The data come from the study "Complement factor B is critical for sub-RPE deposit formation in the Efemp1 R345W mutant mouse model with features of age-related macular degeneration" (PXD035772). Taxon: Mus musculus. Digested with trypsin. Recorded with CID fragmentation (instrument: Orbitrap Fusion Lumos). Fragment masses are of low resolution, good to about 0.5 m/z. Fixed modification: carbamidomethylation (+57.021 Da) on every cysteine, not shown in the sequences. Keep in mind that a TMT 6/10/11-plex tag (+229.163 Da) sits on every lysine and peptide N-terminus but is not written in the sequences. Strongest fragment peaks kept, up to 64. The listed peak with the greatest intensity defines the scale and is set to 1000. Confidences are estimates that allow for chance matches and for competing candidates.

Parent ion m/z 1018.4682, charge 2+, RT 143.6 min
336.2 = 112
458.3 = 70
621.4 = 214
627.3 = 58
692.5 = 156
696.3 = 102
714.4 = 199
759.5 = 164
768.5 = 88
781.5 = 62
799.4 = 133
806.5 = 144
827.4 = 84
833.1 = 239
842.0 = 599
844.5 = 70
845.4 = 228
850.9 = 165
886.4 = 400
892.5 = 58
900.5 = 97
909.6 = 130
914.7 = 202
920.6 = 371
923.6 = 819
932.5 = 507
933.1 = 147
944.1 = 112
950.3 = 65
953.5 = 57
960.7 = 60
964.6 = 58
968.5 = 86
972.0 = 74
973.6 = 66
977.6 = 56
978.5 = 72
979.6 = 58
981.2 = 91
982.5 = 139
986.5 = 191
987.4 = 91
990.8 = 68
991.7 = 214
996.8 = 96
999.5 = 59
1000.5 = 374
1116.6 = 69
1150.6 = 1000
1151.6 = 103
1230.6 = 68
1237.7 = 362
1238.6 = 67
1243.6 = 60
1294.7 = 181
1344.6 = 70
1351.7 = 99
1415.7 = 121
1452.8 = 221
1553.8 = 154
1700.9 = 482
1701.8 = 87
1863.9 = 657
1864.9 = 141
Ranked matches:
1) DLYANNVMSGGTTM[+15.9949]YPG	0.99
PTMs: oxidation on M14; Mass error: -0.6 ppm; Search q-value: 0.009; Source protein: Actin, alpha skeletal muscle (Acta1, P68134); Position in protein: 294-310; Precursor neutral mass: 2034.922 Da; Cleavage: one end was not made by the enzyme; Residues whose order the peaks leave open: D1-L2, V7-M8, P16-G17
Peak identities: y3 = 336.2; b2 = 458.3; b3 = 621.4; b4 = 692.5; y8-H2O = 781.5; y8 = 799.4; b5 = 806.5; y9 = 886.4; a6 = 892.5; b6 = 920.6; a7 = 991.7; y10-H2O = 999.5; y11 = 1116.6; b8 = 1150.6; b8 isotope = 1151.6; y12 = 1230.6; b9 = 1237.7; b9 isotope = 1238.6; b10 = 1294.7; y13 = 1344.6; b11 = 1351.7; y14 = 1415.7; b12 = 1452.8; b13 = 1553.8; b14 = 1700.9; b14 isotope = 1701.8; b15 = 1863.9; b15 isotope = 1864.9